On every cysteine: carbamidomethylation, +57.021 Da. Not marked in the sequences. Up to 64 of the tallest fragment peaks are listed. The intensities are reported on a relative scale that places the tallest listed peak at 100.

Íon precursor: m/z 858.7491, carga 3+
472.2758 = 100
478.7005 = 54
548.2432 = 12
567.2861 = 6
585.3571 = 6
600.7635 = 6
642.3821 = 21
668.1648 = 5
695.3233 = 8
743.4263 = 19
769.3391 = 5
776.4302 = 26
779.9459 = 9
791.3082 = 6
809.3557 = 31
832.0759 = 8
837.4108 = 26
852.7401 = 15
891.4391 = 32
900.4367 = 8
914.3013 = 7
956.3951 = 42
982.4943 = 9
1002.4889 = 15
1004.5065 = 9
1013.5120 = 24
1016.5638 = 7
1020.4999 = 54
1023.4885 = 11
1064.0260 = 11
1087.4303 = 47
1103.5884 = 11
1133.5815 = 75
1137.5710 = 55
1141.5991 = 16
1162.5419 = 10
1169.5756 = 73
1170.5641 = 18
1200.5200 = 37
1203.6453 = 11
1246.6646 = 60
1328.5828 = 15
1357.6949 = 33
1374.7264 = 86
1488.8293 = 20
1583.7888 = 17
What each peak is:
mz,ion
776.4302,y7
1020.4999,y9 +ED
1133.5815,y10 +L
567.2861,y10^2
1246.6646,y11 +I
1374.7264,y12 +Q
1169.5756,y20^2
548.2432,b5
695.3233,b6 +F
809.3557,b7 +N
956.3951,b8 +M(ox)
478.7005,b8^2
1087.4303,b9 +M
1200.5200,b10 +L
600.7635,b10^2
1328.5828,b11 +Q
1002.4889,y9-18
1357.6949,y12-17
1137.5710,y20-64^2
1162.5419,b20-17^2
852.7401,parent-18^3
Suggested sequence: (fo)-AHPDVFNM(ox)MLQILEDGRLTDSK
Confidence in the match: likely, 65%
Precursor neutral mass: 2573.225 Da

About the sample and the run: The analysed material came from Arabidopsis thaliana. Proteins were subjected to digestion with trypsin. Acquisition instrument: Q Exactive.